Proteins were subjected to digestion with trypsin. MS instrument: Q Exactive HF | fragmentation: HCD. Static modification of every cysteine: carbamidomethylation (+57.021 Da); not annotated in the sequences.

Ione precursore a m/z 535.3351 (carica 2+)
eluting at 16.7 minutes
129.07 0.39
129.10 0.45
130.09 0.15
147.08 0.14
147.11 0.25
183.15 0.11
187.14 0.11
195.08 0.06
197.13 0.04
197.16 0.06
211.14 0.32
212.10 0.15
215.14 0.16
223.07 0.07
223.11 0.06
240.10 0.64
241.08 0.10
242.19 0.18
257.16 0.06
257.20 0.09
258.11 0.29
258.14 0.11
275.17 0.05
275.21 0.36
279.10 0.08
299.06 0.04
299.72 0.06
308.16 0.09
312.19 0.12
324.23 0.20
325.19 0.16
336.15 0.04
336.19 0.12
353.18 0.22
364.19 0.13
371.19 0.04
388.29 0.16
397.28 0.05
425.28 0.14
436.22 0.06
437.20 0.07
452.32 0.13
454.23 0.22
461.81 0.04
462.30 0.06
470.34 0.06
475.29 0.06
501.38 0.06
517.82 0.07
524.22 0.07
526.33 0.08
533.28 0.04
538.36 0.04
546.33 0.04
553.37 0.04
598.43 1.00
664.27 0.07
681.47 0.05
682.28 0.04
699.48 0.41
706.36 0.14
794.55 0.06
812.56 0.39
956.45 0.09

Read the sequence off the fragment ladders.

The precursor m/z of 535.3351 at charge 2+ translates to a neutral mass of 1068.656 Da.

Start at 19.018 (water plus a proton) and follow the y series from the C-terminus:
y1 147.11: +128.09 = K
y2 275.21: +128.10 = K
y3 388.29: +113.08 = L/I
y4 501.38: +113.09 = L/I
y5 598.43: +97.05 = P
y6 699.48: +101.05 = T
y7 812.56: +113.08 = L/I
Subtracting the last y ion from MH+: 257.10 = a gap that could be A + W, or C(+57.02) + P, or E + Q

The b ladder begins at 1.007 (a proton) and is read from the N-terminus:
b2 258.11: +257.10 = a gap that could be A + W, or C(+57.02) + P, or E + Q
b3 371.19: +113.08 = L/I

Putting the steps together: [257.10 Da]LTPLLKK. This is not a full sequence. L stands for leucine or isoleucine, which have the same mass.

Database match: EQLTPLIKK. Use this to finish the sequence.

257.10 = EQ (calculated 257.101)
The whole peptide comes to 1068.654 Da, against 1068.656 measured.

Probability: 99%
Annotation: 598.43 is y5, 240.10 is b2-H2O, 129.10 is y1-H2O, 699.48 is y6, 812.56 is y7, 275.21 is y2, 211.14 is int. PL, 258.11 is b2, 147.11 is y1, 353.18 is b3-H2O, 454.23 is b4-H2O, 324.23 is int. PLI, 242.19 is int. IK, 215.14 is int. LT, 388.29 is y3, 130.09 is y1-NH3, 425.28 is int. LTPL, 452.32 is int. PLIK, 312.19 is int. LTP, 183.15 is int. PL-CO, 187.14 is int. LT-CO, 241.08 is b2-NH3, 257.20 is y2-H2O, 526.33 is p-H2O²⁺, 501.38 is y4, 299.72 is y5²⁺, 462.30 is y8-NH3²⁺, 794.55 is y7-H2O, 681.47 is y6-H2O, 371.19 is b3, 461.81 is y8-H2O²⁺, 197.13 is int. LT-H2O